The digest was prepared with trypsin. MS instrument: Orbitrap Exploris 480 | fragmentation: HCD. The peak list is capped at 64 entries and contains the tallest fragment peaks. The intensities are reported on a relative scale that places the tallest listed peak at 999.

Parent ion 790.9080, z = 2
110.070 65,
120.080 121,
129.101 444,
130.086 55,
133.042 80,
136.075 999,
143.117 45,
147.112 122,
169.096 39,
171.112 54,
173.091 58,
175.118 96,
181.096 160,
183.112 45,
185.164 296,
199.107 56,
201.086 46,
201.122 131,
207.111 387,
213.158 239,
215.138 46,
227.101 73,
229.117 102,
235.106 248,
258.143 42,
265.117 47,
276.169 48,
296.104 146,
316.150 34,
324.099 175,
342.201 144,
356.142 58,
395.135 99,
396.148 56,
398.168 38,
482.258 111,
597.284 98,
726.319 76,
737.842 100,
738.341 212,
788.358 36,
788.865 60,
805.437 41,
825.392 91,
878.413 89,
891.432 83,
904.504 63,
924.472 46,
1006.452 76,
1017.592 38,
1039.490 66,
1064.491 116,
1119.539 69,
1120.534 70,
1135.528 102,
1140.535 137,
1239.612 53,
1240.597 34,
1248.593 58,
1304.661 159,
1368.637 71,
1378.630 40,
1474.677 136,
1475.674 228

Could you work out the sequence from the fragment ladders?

Converting the precursor at m/z 790.9080 (2+) to neutral mass gives 1579.801 Da.

From a start of water plus a proton (19.018), the y ions read from the C-terminal end:
y1 147.112: +128.094 = K
y? 482.258: +335.146 = a stretch that the mass alone does not identify
y? 597.284: +115.026 = perhaps D
y? 726.319: +129.035 = E
y? 825.392: +99.073 = V
y? 924.472: +99.080 = V
y? 1039.490: +115.018 = D
y? 1140.535: +101.045 = T
y? 1239.612: +99.077 = V
y? 1368.637: +129.025 = E
Last y ion to MH+: 212.17 = a gap that may be L/I + V (this step gives no order)

Reading the b ions from the N-terminus, with a proton (1.007) as the start:
b2 213.158: +212.151 = a gap that may be L/I + V (this step gives no order)
b3 342.201: +129.043 = E

So far the sequence reads [212.151]EVTDVVE[115.026][335.146]K, with masses in place of the unread parts.

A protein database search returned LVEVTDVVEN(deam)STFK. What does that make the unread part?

212.151 = LV (calculated 212.152)
115.026 = N(deam) (calculated 115.027)
335.146 = STF (calculated 335.148)
Its calculated mass is 1579.798 Da, and the precursor gives 1579.801.

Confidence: 99%
Peak labels: 129.10: y1-18 | 185.16: a2 | 213.16: b2 | 342.20: b3 | 1140.54: y10 | 147.11: y1 | 120.08: immonium F | 482.26: y4 | 597.28: y5 | 825.39: y7 | 726.32: y6 | 1368.64: y12 | 1039.49: y9 | 130.09: y1-17 | 1239.61: y11 | 276.17: y2-18 | 924.47: y8 | 316.15: internal VTD